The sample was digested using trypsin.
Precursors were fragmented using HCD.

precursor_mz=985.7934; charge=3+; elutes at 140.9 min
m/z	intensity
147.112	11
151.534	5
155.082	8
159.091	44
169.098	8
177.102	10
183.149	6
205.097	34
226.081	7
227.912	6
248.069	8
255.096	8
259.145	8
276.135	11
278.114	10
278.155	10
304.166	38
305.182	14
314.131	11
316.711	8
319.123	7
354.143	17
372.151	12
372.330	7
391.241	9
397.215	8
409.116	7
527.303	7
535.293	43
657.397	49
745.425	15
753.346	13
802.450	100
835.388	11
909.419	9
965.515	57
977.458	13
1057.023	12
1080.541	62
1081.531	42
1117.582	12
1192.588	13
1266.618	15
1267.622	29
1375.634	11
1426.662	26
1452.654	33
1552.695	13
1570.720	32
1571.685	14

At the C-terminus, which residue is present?
K = lysine.

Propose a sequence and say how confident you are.
* GFVFQSSEIYGGLGSC[+57.0215]WDYGPLGSLMK (prob. 99%)

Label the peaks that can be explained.
147.112 y1, 155.082 internal GP, 159.091 immonium W, 177.102 a2, 205.097 b2, 248.069 internal SC[+57.0215], 259.145 y5-H2O(2+), 276.135 internal FQ, 278.114 internal YGG, 278.155 y2, 304.166 b3, 391.241 y3, 535.293 y5, 745.425 y7, 753.346 b7, 802.450 y8, 965.515 y9, 977.458 b9-H2O, 1080.541 y10, 1266.618 y11, 1426.662 y12, 1552.695 y14-H2O, 1570.720 y14